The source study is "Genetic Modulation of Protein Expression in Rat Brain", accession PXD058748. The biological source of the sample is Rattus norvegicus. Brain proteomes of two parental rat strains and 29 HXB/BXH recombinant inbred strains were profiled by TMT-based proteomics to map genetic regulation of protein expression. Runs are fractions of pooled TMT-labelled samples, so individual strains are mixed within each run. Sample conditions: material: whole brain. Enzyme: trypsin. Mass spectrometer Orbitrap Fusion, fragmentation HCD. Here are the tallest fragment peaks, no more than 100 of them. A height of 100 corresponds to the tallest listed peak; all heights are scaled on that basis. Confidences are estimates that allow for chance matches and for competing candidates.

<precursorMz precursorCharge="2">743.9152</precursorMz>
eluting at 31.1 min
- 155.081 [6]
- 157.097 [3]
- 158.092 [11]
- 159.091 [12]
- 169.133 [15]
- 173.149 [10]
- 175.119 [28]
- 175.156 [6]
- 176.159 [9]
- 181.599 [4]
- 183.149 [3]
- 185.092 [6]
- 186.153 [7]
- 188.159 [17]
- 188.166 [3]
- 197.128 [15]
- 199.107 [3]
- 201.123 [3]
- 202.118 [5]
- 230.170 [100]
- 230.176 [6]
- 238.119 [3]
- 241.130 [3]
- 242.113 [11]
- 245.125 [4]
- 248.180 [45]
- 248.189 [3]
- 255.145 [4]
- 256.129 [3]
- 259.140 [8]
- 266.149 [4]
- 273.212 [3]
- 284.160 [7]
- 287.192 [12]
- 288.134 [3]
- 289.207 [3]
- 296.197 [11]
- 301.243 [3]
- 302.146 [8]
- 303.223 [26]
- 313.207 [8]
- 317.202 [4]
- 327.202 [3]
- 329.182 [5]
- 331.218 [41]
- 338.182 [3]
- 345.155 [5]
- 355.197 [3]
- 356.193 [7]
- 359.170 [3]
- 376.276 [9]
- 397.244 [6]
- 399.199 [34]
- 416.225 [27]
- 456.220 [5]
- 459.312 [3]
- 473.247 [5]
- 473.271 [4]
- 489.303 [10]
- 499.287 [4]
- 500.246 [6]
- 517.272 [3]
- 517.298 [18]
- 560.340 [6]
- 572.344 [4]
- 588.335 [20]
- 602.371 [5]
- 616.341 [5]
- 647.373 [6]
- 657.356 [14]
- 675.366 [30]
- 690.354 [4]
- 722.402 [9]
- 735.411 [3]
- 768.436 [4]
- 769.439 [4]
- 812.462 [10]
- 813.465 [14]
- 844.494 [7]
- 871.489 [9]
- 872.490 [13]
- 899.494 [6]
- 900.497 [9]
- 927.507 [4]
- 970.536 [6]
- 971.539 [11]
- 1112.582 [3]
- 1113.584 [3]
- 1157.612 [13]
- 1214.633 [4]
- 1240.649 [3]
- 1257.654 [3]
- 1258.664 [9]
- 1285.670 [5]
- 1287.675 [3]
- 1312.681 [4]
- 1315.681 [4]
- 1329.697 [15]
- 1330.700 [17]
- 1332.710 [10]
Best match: [TMT6plex]-TWASPVVTPGSR
Est. probability: 99%
Other candidates: none found
Modified residues: a TMT 6/10/11-plex tag on the N-terminus
Theoretical neutral mass: 1485.8143 Da
Mass error: +1.1 ppm
Share of listed intensity explained: 52%
Backbone bonds with an ion: 8 of 11
Protein match: Immunoglobulin superfamily member 1 (Igsf1, Q925N6)
Position in protein: 767-778
Residues the ladder does not order: P5-V6, P9-S11
Assigned peaks: 158.092 y1-NH3; 159.091 immonium W; 175.119 y1; 230.170 intact tag; 238.119 int. ASP-H2O; 242.113 int. PGS; 245.125 y2-NH3; 256.129 int. ASP; 266.149 int. SPV-H2O; 284.160 int. SPV; 296.197 int. PVV; 302.146 y3-NH3; 303.223 a1; 331.218 b1; 345.155 int. WAS; 355.197 int. ASPV; 397.244 int. PVVT; 399.199 y4-NH3; 416.225 y4; 489.303 a2; 499.287 b2-H2O; 500.246 y5-NH3; 517.272 y5; 517.298 b2; 560.340 a3; 588.335 b3; 616.341 y6; 647.373 a4; 657.356 b4-H2O; 675.366 b4; 812.462 y8; 871.489 b6; 899.494 y9; 970.536 y10